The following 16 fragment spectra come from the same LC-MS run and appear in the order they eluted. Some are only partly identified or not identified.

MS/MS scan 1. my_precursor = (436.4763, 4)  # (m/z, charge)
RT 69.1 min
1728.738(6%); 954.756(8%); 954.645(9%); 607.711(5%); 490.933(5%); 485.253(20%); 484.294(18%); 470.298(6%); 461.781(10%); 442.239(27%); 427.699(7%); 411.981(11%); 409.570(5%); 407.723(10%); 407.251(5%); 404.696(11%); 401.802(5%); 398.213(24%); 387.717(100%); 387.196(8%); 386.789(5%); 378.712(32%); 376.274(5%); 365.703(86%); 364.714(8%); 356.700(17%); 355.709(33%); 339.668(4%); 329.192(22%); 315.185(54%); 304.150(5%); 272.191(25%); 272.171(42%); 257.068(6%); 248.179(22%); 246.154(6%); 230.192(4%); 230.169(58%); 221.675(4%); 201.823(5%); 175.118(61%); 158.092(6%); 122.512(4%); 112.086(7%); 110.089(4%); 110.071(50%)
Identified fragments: no assignments
First choice: unassigned

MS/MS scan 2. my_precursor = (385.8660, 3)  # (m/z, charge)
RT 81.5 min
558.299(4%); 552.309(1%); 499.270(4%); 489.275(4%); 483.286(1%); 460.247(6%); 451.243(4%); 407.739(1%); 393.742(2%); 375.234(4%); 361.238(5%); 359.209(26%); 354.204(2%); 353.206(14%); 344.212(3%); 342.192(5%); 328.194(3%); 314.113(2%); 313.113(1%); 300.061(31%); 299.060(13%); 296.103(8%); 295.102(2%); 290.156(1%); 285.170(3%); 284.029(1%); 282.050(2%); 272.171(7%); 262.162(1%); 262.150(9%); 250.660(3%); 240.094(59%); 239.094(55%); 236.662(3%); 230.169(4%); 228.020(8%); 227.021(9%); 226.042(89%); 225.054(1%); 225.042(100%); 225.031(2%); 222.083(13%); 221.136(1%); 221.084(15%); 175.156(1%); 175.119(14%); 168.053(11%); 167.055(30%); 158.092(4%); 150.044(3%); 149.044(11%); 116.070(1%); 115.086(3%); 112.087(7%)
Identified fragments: [(175.119, "y1 +R"), (262.150, "y2 +S"), (375.234, "y3 +L"), (489.275, "y4 +N"), (344.212, "b1 +[TMT6plex]-N"), (250.660, "b2++ +R"), (158.092, "y1-NH3"), (558.299, "y5-H3PO4"), (483.286, "b2-NH3"), (285.170, "b3-H3PO4++"), (342.192, "b4-H3PO4++"), (353.206, "p-H3PO4+++"), (112.087, "immonium R-NH3"), (230.169, "tag ion")]
First choice: [TMT6plex]-NRS[Phospho]NLSR [fairly high, 90%]
Species: Chlamydomonas reinhardtii; Residues whose order the peaks leave open: none

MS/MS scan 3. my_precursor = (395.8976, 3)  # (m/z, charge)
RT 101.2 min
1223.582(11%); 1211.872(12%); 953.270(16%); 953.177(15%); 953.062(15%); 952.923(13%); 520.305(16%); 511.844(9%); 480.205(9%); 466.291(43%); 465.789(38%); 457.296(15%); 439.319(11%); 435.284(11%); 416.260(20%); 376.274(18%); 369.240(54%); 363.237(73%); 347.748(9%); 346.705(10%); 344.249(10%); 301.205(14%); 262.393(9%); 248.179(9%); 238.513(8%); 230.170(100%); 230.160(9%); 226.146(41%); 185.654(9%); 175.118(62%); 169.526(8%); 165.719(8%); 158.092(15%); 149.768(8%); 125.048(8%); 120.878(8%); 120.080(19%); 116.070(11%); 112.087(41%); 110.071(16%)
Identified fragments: no assignments
First choice: not identified

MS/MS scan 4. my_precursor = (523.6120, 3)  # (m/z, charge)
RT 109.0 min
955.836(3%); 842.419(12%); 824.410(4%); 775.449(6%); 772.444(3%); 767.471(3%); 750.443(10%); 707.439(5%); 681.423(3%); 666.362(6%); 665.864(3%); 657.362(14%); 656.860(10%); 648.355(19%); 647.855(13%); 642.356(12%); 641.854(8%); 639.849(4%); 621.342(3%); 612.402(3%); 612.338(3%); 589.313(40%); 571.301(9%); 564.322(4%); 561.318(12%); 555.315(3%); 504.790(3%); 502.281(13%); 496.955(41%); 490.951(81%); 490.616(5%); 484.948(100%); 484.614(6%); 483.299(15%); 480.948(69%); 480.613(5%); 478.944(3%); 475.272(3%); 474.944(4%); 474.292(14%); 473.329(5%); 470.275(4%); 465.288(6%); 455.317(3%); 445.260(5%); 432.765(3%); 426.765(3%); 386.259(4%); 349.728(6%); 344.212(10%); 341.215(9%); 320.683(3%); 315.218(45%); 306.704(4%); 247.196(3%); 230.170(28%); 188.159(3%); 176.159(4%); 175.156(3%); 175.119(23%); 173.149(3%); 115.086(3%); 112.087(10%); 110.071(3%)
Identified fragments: [(175.119, "y1 +R"), (315.218, "y3++ +PK[TMT6plex]"), (344.212, "b1 +[TMT6plex]-N"), (445.260, "b2 +T"), (502.281, "b3 +G"), (589.313, "b4 +S"), (612.402, "y3-NH3"), (306.704, "y3-NH3++"), (349.728, "y4-H3PO4++"), (564.322, "y9-H3PO4++"), (571.301, "b4-H2O"), (842.419, "b7-H3PO4"), (561.318, "a4"), (490.951, "p-H3PO4+++"), (112.087, "immonium R-NH3"), (230.170, "tag ion")]
First choice: [TMT6plex]-NTGSPSS[Phospho]PK[TMT6plex]R [high, 98%]
Species: Chlamydomonas reinhardtii; Residues whose order the peaks leave open: P5-S7, P8-K9

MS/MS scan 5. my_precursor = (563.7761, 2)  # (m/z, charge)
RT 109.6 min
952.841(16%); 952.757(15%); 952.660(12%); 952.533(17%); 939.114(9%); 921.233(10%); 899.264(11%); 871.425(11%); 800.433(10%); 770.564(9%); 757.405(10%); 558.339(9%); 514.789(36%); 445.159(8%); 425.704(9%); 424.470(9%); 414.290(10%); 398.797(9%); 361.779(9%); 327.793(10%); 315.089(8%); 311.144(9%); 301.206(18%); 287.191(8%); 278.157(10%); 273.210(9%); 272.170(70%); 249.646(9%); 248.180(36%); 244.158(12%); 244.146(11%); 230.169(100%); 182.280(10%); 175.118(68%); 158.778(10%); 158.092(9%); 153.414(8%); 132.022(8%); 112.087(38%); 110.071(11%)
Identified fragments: no assignments
First choice: none found

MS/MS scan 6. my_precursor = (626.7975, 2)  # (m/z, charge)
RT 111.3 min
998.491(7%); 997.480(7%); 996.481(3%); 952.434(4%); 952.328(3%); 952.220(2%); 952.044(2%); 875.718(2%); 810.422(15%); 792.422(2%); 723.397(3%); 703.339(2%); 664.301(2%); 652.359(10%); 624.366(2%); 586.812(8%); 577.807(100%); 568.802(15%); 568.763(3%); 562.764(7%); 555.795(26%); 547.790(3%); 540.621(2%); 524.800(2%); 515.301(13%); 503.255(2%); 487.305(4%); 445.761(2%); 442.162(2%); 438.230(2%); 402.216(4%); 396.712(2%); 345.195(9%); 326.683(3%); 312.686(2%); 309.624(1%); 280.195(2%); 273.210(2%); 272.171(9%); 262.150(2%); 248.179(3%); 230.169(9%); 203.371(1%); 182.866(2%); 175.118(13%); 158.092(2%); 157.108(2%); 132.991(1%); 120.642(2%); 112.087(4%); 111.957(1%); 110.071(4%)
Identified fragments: [(175.118, "y1 +R"), (262.150, "y2 +S"), (345.195, "b1 +[TMT6plex]-D"), (402.216, "b2 +G"), (515.301, "b3 +L"), (652.359, "b4 +H"), (326.683, "b4++"), (723.397, "b5 +A"), (157.108, "y1-H2O"), (158.092, "y1-NH3"), (503.255, "y5-H3PO4"), (810.422, "y8-H3PO4"), (792.422, "b6-H3PO4"), (396.712, "b6-H3PO4++"), (487.305, "a3"), (624.366, "a4"), (577.807, "p-H3PO4++"), (110.071, "immonium H"), (112.087, "immonium R-NH3"), (230.169, "tag ion")]
First choice: [TMT6plex]-DGLHAS[Phospho]TSR [high, 99%]
Species: Chlamydomonas reinhardtii; Residues whose order the peaks leave open: S6-T7

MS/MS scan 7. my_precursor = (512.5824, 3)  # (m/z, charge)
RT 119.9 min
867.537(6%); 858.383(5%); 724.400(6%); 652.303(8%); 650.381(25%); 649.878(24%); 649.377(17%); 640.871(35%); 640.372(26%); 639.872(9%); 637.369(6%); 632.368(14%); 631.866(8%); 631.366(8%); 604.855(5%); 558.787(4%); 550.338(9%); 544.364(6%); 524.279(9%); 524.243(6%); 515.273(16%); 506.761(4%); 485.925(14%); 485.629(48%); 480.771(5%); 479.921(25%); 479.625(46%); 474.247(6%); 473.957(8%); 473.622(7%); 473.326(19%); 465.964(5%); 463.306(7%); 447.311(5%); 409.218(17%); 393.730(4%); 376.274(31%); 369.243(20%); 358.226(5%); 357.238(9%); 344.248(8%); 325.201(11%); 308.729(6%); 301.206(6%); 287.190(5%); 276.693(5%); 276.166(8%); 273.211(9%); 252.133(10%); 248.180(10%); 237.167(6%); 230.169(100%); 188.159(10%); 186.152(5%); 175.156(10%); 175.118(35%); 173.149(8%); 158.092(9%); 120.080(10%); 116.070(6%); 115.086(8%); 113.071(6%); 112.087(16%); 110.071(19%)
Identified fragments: [(175.118, "y1 +R"), (409.218, "y3 +SF"), (524.243, "y4 +D"), (652.303, "y5 +Q"), (158.092, "y1-NH3"), (858.383, "y7-H3PO4"), (325.201, "b4-H3PO4++"), (393.730, "b5-H3PO4++"), (515.273, "b7-H3PO4++"), (558.787, "b8-H3PO4++"), (479.921, "p-H3PO4+++"), (110.071, "immonium H"), (112.087, "immonium R-NH3"), (120.080, "immonium F"), (230.169, "tag ion")]
First choice: [TMT6plex]-RPPS[Phospho]HQDSFR [high, 98%]
Species: Chlamydomonas reinhardtii; Residues whose order the peaks leave open: R1-H5, S8-F9

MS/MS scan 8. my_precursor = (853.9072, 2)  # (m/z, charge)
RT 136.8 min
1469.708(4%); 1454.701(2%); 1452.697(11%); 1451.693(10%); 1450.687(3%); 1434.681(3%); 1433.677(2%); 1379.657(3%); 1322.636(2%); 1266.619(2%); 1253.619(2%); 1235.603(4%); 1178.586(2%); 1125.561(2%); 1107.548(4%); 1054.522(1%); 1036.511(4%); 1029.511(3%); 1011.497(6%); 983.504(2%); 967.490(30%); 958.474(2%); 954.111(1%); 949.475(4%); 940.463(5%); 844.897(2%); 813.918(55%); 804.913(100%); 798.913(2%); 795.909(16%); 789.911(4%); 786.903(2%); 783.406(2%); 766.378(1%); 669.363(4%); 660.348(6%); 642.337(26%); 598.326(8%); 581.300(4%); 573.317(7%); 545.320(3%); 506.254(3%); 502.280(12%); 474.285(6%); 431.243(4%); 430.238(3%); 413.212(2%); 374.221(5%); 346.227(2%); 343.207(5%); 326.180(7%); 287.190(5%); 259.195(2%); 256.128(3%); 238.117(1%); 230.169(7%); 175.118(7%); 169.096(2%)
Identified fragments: [(175.118, "y1 +R"), (343.207, "y3 +PA"), (430.238, "y4 +S"), (598.326, "y6 +PA"), (669.363, "y7 +A"), (783.406, "y8 +N"), (967.490, "y10 +PS"), (287.190, "b1 +[TMT6plex]-G"), (374.221, "b2 +S"), (431.243, "b3 +G"), (502.280, "b4 +A"), (573.317, "b5 +A"), (326.180, "y3-NH3"), (413.212, "y4-NH3"), (581.300, "y6-NH3"), (766.378, "y8-NH3"), (949.475, "y10-H2O"), (1036.511, "y11-H3PO4"), (1107.548, "y12-H3PO4"), (1178.586, "y13-H3PO4"), (1235.603, "y14-H3PO4"), (1322.636, "y15-H3PO4"), (642.337, "b6-H3PO4"), (940.463, "b9-H3PO4"), (1011.497, "b10-H3PO4"), (1266.619, "b13-H3PO4"), (259.195, "a1"), (346.227, "a2"), (474.285, "a4"), (545.320, "a5"), (804.913, "p-H3PO4++"), (844.897, "p-H2O++"), (169.096, "internal-AP"), (238.117, "internal-PAS-H2O"), (256.128, "internal-PAS"), (230.169, "tag ion")]
First choice: [TMT6plex]-GSGAAS[Phospho]PSNAPASPAR [fairly high, 95%]
Species: Chlamydomonas reinhardtii; Residues whose order the peaks leave open: P7-S8, P11-A12, P14-A15

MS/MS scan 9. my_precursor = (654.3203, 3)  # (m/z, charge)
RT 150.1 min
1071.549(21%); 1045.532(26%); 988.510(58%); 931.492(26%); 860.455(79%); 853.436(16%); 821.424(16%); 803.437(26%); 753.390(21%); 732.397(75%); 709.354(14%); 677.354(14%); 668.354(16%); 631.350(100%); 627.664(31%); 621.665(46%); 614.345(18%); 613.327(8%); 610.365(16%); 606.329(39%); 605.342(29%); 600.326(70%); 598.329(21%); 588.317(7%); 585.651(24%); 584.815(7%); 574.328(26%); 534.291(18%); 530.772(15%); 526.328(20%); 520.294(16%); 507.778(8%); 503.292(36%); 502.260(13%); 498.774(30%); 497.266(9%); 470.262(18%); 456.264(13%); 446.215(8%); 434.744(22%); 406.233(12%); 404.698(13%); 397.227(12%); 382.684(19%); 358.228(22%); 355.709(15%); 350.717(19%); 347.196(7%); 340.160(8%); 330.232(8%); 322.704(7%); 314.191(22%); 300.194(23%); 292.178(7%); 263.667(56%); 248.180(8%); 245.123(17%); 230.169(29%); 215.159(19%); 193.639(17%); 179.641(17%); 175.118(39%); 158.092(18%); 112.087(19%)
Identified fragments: [(175.118, "y1 +R"), (503.292, "y5"), (574.328, "y6 +A"), (631.350, "y7 +G"), (732.397, "y8 +T"), (803.437, "y9 +A"), (860.455, "y10 +G"), (931.492, "y11 +A"), (988.510, "y12 +G"), (193.639, "b1++ +[TMT6plex]-R"), (158.092, "y1-NH3"), (245.123, "y2-NH3"), (1071.549, "y13-CH4SO"), (526.328, "b3-H3PO4"), (263.667, "b3-H3PO4++"), (314.191, "b4-H3PO4++"), (404.698, "b5-H2O++"), (502.260, "b8-H3PO4++"), (530.772, "b9-H3PO4++"), (709.354, "b14-H3PO4++"), (621.665, "p-H3PO4+++"), (112.087, "immonium R-NH3"), (230.169, "tag ion")]
First choice: [TMT6plex]-RAS[Phospho]TTM[Oxidation]GAGATGAGALSR [fairly high, 95%]
Species: Chlamydomonas reinhardtii; Residues whose order the peaks leave open: A2-M6, G14-S17

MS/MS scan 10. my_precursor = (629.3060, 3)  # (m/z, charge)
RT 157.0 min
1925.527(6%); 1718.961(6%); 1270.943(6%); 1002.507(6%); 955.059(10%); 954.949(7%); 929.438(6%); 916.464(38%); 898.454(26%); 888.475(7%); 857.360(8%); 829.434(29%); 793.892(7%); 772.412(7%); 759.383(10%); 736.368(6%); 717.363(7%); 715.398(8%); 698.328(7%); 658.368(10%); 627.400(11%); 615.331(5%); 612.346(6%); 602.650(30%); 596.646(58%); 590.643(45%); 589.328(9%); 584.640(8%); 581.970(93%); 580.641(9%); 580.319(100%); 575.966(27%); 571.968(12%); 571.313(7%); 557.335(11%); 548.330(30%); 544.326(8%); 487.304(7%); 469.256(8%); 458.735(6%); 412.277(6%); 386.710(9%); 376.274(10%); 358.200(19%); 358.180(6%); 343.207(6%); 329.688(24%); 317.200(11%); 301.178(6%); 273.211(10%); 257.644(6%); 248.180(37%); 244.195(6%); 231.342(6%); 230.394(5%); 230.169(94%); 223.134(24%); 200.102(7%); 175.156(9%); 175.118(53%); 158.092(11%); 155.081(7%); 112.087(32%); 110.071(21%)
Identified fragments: [(175.118, "y1 +R"), (223.134, "y4++ +GGR"), (857.360, "y8"), (317.200, "b1 +[TMT6plex]-S"), (487.304, "b3 +LG"), (544.326, "b4 +G"), (658.368, "b6 +GG"), (772.412, "b8 +GG"), (829.434, "b9 +G"), (916.464, "b10 +S"), (158.092, "y1-NH3"), (257.644, "y5-H3PO4++"), (615.331, "y6-H3PO4"), (759.383, "y8-H3PO4"), (736.368, "y18-H3PO4++"), (412.277, "b2-H2O"), (898.454, "b10-H2O"), (888.475, "a10"), (596.646, "p-H3PO4+++"), (112.087, "immonium R-NH3"), (230.169, "tag ion")]
First choice: [TMT6plex]-SLGGGGGGGSLGSTS[Phospho]GGRR [fairly high, 85%] / [TMT6plex]-SLGGGGGGGSLGST[Phospho]SGGRR [very low, 10%]
These differ only in where the modification sits.
Species: Chlamydomonas reinhardtii; Residues whose order the peaks leave open: L2-G3, G12-S15, G16-R18

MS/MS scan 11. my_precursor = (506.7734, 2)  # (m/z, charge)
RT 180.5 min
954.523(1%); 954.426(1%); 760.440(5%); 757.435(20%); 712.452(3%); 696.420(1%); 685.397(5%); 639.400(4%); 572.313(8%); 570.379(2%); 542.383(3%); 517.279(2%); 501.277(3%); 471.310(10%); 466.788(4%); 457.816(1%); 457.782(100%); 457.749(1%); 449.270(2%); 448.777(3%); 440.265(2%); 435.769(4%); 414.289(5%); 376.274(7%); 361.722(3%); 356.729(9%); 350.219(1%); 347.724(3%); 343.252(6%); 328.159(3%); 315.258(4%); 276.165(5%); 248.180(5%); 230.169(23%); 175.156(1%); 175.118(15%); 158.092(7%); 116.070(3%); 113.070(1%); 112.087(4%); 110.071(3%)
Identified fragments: [(175.118, "y1 +R"), (276.165, "y2 +T"), (343.252, "b1 +[TMT6plex]-L"), (414.289, "b2 +A"), (471.310, "b3 +G"), (570.379, "b4 +V"), (158.092, "y1-NH3"), (501.277, "y5-H3PO4"), (572.313, "y6-H3PO4"), (639.400, "b5-H3PO4"), (315.258, "a1"), (542.383, "a4"), (457.782, "p-H3PO4++"), (112.087, "immonium R-NH3"), (230.169, "tag ion")]
First choice: [TMT6plex]-LAGVS[Phospho]TR [medium, 75%]

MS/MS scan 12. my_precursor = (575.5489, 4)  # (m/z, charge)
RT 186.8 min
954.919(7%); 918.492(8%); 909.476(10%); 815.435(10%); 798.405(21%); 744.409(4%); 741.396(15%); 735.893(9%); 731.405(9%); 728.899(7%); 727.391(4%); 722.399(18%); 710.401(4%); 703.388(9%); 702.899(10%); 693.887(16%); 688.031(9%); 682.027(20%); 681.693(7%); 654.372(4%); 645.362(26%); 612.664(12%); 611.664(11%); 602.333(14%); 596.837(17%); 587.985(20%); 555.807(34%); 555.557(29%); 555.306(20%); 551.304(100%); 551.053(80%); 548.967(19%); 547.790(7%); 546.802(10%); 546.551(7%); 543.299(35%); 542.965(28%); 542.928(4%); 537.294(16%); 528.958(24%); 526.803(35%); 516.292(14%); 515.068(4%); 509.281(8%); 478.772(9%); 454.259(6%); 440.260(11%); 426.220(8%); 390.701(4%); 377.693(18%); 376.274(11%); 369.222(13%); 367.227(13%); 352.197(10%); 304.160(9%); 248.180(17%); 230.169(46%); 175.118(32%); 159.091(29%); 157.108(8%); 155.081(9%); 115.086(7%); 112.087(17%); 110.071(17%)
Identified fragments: [(175.118, "y1 +R"), (369.222, "y3 +PP"), (440.260, "y4 +A"), (367.227, "b1 +[TMT6plex]-H"), (454.259, "b2 +S"), (555.306, "b3 +T"), (798.405, "b5 +WG"), (157.108, "y1-H2O"), (352.197, "y3-NH3"), (509.281, "y5-H3PO4"), (703.388, "y7-H3PO4"), (478.772, "y9-H3PO4++"), (537.294, "b3-H2O"), (390.701, "b5-H2O++"), (551.053, "p-H3PO4++++"), (110.071, "immonium H"), (112.087, "immonium R-NH3"), (159.091, "immonium W"), (230.169, "tag ion"), (551.304, "p-H3PO4++++ M+1")]
First choice: [TMT6plex]-HSTWGPPPRPRPPS[Phospho]APPR [high, 98%]
Species: Chlamydomonas reinhardtii; Residues whose order the peaks leave open: W4-G5, P6-S14

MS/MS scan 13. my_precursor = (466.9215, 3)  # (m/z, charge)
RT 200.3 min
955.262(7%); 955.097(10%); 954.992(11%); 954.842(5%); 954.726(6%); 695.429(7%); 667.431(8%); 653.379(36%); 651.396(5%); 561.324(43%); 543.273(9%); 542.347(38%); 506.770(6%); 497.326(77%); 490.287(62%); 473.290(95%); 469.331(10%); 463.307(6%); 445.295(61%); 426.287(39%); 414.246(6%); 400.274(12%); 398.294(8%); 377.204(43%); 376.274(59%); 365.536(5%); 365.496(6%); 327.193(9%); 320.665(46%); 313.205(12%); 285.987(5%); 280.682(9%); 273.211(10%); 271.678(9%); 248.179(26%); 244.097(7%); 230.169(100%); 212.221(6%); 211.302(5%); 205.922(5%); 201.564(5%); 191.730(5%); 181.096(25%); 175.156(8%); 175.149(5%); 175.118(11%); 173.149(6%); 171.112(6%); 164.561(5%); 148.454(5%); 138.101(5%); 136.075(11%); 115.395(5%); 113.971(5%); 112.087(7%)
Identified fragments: [(376.274, "y1 +K[TMT6plex]"), (543.273, "y2 +S[Phospho]"), (320.665, "y3++ +P"), (377.204, "b1 +[TMT6plex]-M[Oxidation]"), (490.287, "b2 +L"), (561.324, "b3 +A"), (445.295, "y2-H3PO4"), (542.347, "y3-H3PO4"), (271.678, "y3-H3PO4++"), (426.287, "b2-CH4SO"), (497.326, "b3-CH4SO"), (695.429, "b5-CH4SO"), (230.169, "tag ion")]
First choice: [TMT6plex]-M[Oxidation]LAPTPS[Phospho]K[TMT6plex] [medium, 80%]

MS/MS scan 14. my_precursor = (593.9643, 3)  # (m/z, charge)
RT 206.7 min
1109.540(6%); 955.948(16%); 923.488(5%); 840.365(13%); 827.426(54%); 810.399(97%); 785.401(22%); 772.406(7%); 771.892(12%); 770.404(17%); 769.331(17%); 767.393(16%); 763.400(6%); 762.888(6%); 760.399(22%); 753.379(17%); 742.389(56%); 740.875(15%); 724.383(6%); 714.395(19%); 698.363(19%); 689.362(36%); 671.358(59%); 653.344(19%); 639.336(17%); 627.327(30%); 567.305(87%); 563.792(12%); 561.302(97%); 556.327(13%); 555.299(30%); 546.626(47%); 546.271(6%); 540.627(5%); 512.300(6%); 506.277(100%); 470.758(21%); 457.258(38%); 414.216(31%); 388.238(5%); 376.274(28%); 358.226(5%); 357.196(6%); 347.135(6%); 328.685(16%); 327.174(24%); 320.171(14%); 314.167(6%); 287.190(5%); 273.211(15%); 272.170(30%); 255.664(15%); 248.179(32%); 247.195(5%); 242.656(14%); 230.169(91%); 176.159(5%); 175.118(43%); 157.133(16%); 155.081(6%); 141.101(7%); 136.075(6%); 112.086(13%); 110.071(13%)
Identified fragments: [(175.118, "y1 +R"), (272.170, "y2 +P"), (328.685, "y5++ +PMR"), (357.196, "y6++ +G"), (770.404, "y7 +G"), (827.426, "y8 +G"), (414.216, "y8++"), (470.758, "y9++ +I"), (506.277, "y10++ +A"), (563.792, "y11++ +D"), (287.190, "b1 +[TMT6plex]-G"), (388.238, "b2 +T"), (769.331, "b5 +S[Phospho]VD"), (840.365, "b6 +A"), (639.336, "y5-NH3"), (320.171, "y5-NH3++"), (753.379, "y7-NH3"), (810.399, "y8-NH3"), (923.488, "y9-NH3"), (1109.540, "y11-NH3"), (698.363, "y14-H3PO4++"), (457.258, "b3-H3PO4"), (556.327, "b4-H3PO4"), (671.358, "b5-H3PO4"), (742.389, "b6-H3PO4"), (561.302, "p-H3PO4+++"), (155.081, "internal-GP"), (112.086, "immonium R-NH3"), (230.169, "tag ion")]
First choice: [TMT6plex]-GTS[Phospho]VDAIGGGPMRPR [high, 98%]
Species: Chlamydomonas reinhardtii; Residues whose order the peaks leave open: S3-V4, P11-R13

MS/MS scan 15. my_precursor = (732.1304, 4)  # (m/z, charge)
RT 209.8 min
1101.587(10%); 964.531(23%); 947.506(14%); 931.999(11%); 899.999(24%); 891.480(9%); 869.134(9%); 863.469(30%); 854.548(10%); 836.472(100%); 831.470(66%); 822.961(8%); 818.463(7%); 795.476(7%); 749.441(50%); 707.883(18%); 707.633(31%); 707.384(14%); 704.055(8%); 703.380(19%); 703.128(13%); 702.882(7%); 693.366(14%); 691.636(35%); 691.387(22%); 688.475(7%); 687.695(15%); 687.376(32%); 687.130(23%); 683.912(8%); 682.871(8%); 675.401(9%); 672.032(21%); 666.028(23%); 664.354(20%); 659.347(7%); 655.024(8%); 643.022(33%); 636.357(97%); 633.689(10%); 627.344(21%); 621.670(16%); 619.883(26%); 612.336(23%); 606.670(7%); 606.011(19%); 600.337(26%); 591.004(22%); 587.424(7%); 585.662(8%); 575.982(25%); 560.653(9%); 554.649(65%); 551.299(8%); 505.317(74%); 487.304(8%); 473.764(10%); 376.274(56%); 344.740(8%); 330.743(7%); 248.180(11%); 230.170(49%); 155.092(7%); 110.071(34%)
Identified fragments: no assignments
First choice: unidentified

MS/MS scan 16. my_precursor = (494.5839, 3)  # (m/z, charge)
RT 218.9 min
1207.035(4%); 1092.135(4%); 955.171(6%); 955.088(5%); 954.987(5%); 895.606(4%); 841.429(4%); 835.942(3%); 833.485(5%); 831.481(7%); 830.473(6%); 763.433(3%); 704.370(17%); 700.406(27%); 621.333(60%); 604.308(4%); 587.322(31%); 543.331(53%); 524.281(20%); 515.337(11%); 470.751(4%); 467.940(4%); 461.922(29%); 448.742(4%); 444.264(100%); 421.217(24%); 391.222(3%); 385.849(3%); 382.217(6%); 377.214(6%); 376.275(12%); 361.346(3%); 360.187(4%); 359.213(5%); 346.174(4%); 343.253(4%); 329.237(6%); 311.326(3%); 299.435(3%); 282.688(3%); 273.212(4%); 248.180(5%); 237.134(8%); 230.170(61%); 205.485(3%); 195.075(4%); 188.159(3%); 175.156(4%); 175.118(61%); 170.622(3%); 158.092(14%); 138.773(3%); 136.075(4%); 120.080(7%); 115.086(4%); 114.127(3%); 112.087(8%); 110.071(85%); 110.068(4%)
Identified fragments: [(175.118, "y1 +R"), (377.214, "y3 +TT"), (524.281, "y4 +F"), (621.333, "y5 +P"), (329.237, "b1 +[TMT6plex]-V"), (444.264, "b2 +D"), (543.331, "b3 +V"), (158.092, "y1-NH3"), (360.187, "y3-NH3"), (604.308, "y5-NH3"), (704.370, "y6-H3PO4"), (841.429, "y7-H3PO4"), (421.217, "y7-H3PO4++"), (470.751, "y8-H3PO4++"), (763.433, "b5-H3PO4"), (382.217, "b5-H3PO4++"), (515.337, "a3"), (461.922, "p-H3PO4+++"), (237.134, "internal-VH"), (346.174, "internal-PFT"), (110.071, "immonium H"), (112.087, "immonium R-NH3"), (120.080, "immonium F"), (230.170, "tag ion")]
First choice: [TMT6plex]-VDVHT[Phospho]PFTTR [high, 99%]
Species: Chlamydomonas reinhardtii; Residues whose order the peaks leave open: H4-T5

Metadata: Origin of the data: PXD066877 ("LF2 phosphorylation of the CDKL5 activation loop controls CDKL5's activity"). Origin (species): Chlamydomonas reinhardtii. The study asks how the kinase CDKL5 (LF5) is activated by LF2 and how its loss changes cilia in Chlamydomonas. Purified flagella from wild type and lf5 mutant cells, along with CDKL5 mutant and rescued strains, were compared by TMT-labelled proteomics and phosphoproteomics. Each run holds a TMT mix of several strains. The sample: method: TMT 6-plex, Q Exactive Plus. Cleavage enzyme: trypsin. The peptide ions were fragmented by HCD.